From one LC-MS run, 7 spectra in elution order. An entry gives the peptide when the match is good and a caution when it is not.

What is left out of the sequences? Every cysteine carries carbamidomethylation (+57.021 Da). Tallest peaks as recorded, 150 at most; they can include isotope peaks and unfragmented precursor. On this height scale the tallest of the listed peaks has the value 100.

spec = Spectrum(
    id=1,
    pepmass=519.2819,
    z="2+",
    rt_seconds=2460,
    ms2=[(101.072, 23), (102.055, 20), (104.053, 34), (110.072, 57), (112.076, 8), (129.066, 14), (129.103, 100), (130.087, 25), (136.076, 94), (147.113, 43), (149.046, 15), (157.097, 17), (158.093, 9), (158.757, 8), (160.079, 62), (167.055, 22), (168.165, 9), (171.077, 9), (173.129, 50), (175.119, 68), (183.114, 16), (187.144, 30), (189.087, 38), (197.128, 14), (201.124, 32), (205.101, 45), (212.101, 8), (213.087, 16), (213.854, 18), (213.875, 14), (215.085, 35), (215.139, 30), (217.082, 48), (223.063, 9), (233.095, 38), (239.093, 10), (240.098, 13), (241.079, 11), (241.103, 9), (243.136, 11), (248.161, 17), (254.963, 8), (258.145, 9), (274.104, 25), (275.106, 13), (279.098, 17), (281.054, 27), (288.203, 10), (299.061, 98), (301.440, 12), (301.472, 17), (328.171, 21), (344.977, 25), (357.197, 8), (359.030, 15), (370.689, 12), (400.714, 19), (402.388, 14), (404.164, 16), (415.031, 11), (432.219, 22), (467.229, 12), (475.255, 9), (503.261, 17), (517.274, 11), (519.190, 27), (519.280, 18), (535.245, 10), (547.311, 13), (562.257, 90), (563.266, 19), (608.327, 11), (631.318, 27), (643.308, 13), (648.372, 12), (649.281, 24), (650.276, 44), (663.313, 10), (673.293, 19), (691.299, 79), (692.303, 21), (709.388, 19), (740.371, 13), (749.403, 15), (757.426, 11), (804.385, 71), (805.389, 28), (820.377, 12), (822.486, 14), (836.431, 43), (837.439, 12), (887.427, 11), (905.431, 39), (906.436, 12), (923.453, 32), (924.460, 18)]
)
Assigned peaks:
- imm. E, 102.055
- y1-H2O, 129.103
- y1-NH3, 130.087
- y1, 147.113
- a2, 173.129
- b2-H2O, 183.114
- b2, 201.124
- y2, 248.161
- y5, 547.311
- y7, 749.403
- y8, 836.431
- y8+i, 837.439
First choice: LSSTTGELTK picked at isotope +1
Posterior probability: 0.90
Matched intensity: 16% | Observed mass: 1036.549 Da (M+1 peak)

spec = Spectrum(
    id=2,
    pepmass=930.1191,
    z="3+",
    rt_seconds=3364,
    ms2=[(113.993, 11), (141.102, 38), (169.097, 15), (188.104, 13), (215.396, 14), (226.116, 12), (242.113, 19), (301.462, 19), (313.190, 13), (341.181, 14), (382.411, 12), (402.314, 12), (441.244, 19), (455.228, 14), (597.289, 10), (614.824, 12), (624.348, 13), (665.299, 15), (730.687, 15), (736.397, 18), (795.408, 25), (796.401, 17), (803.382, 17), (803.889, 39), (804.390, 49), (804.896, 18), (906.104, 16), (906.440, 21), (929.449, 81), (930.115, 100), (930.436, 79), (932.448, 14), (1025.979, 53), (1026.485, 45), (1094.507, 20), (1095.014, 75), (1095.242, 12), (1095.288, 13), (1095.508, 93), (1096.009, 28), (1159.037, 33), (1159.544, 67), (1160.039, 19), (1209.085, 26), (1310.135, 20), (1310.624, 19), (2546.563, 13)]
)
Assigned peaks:
- a2, 141.102
- b2, 169.097
- internal PSG, 242.113
- y6, 624.348
- b7, 736.397
- y9, 795.408
- p^3, 929.449
- y24^2, 1025.979
- y24^2+i, 1026.485
First choice: APPQTQLPSGASSGTGSASATHGGGPPPGTR picked at isotope +2
Posterior probability: 0.60
Observed mass: 2787.335 Da (M+2 peak)

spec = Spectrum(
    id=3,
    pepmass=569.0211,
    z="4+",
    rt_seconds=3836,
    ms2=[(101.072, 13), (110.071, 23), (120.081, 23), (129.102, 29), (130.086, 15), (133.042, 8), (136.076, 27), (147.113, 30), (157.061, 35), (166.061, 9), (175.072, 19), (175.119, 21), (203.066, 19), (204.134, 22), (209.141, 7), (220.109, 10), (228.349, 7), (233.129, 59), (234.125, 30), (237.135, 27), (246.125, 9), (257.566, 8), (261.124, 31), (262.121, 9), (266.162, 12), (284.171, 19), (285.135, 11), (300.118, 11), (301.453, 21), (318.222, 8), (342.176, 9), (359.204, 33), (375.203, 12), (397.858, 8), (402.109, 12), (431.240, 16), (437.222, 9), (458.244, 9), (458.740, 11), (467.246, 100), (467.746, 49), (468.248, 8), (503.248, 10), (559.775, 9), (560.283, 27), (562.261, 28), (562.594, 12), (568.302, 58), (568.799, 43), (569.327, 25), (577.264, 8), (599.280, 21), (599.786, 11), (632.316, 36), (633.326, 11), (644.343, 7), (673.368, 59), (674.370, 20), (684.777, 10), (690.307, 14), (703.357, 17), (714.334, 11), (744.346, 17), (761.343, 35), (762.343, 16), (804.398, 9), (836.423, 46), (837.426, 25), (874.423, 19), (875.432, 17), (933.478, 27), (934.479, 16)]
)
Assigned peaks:
- imm. H, 110.071
- imm. F, 120.081
- imm. C(cam), 133.042
- y1, 175.119
- a2, 209.141
- b2, 237.135
- y3-NH3, 342.176
- y3, 359.204
- b11^2, 599.280
- b11^2+i, 599.786
- y5, 632.316
- y6, 703.357
- y7, 804.398
First choice: VHCISTHGTFGPSSTACLPSR picked at isotope +1
Posterior probability: 0.90
Matched intensity: 16% | Observed mass: 2272.055 Da (M+1 peak)

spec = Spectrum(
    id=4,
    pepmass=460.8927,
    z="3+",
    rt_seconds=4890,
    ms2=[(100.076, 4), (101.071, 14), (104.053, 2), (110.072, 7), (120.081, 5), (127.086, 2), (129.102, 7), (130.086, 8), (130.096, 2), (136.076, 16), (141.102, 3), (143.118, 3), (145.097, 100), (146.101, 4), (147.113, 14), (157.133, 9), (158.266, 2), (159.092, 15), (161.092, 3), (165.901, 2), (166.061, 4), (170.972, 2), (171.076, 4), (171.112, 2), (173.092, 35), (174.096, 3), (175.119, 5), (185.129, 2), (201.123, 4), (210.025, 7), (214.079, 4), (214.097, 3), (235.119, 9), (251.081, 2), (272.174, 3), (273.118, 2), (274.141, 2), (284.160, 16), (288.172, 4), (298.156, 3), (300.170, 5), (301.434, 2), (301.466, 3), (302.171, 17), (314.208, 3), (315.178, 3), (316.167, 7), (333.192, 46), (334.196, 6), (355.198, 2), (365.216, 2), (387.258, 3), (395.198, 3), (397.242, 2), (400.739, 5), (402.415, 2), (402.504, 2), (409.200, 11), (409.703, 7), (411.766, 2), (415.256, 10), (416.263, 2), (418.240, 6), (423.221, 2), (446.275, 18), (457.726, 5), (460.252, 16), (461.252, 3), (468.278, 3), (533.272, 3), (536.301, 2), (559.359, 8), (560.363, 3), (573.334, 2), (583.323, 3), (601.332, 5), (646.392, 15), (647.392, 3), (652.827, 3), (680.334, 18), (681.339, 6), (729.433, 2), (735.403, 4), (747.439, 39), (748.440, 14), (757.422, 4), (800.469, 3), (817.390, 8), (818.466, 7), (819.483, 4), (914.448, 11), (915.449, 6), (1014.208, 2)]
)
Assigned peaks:
- imm. M, 104.053
- imm. H, 110.072
- imm. F, 120.081
- imm. Y, 136.076
- a2, 143.118
- b2, 171.112
- y1, 175.119
- y7^2, 409.200
- y7^2+i, 409.703
- y4, 418.240
- y8^2, 457.726
- y5, 533.272
- y6, 680.334
- y6+i, 681.339
- y7, 817.390
- y8, 914.448
- y8+i, 915.449
First choice: LGMYPHFDSVGR picked at isotope +2
Posterior probability: 0.95
Matched intensity: 17% | Observed mass: 1379.656 Da (M+2 peak)

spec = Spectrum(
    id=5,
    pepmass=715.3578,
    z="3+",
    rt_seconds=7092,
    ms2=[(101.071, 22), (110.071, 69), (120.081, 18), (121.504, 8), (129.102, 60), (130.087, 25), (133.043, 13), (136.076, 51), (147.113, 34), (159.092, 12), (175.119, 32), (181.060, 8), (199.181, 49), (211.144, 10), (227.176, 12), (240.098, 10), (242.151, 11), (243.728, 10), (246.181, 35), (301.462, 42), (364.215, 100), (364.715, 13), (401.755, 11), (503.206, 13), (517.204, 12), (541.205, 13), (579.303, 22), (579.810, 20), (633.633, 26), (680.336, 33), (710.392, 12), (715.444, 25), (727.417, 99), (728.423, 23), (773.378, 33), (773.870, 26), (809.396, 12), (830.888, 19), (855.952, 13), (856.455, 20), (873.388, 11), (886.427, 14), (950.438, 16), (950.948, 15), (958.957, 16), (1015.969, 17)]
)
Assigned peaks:
- imm. Q, 101.071
- imm. W, 159.092
- y1, 175.119
- a2, 199.181
- b2, 227.176
- internal LQ, 242.151
- y6^2, 364.215
- y6^2+i, 364.715
- internal QDWS, 517.204
- y10^2, 579.303
- y10^2+i, 579.810
- y12^2, 680.336
- y6-NH3, 710.392
- y6, 727.417
- y6+i, 728.423
- y13^2, 773.378
- y14^2, 830.888
- y16-NH3^2, 950.438
- y16-NH3^2+i, 950.948
- y16^2, 958.957
First choice: ILQQDWSDLMADPEGLRR picked at isotope +1
Posterior probability: 0.90
Matched intensity: 49% | Observed mass: 2143.052 Da (M+1 peak)

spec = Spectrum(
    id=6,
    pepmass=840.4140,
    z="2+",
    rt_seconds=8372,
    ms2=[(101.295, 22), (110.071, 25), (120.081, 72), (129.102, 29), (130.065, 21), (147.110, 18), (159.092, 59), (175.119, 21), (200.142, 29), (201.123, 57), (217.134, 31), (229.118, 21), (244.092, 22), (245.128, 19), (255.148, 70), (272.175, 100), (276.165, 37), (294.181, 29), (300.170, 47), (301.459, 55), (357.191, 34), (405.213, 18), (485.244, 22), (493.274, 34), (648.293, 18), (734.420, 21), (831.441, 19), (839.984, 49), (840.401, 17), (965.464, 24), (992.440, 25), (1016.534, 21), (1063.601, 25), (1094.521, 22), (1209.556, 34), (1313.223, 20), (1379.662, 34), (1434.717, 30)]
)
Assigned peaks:
- imm. F, 120.081
- y1-H2O, 129.102
- y1, 147.110
- imm. W, 159.092
- internal LD-CO, 201.123
- internal LD, 229.118
- a2, 272.175
- y2, 294.181
- b2, 300.170
- b3, 357.191
- y3-NH3, 405.213
- y4, 493.274
- y6, 734.420
- y9, 1094.521
- y10, 1209.556
- y12, 1379.662
First choice: WLGLDEACQLAQFK picked at isotope +1
Posterior probability: 0.99
Matched intensity: 50% | Observed mass: 1678.813 Da (M+1 peak)

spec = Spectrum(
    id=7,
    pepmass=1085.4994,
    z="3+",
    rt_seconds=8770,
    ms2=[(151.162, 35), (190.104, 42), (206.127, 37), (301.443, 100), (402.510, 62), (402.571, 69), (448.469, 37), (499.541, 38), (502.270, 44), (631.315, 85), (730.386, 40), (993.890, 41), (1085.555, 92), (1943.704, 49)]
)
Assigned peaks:
- y4, 502.270
- y5, 631.315
- y6, 730.386
First choice: GSSSAM[+15.9949]DSNIDLAIVEDEEEESVVVEQAQR picked at isotope +2
Posterior probability: 0.60
Observed mass: 3253.476 Da (M+2 peak)

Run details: Taxonomy: Sus scrofa domesticus. The enzyme used for digestion was trypsin. The peptide ions were fragmented by HCD; the mass spectrometer was Q Exactive HF.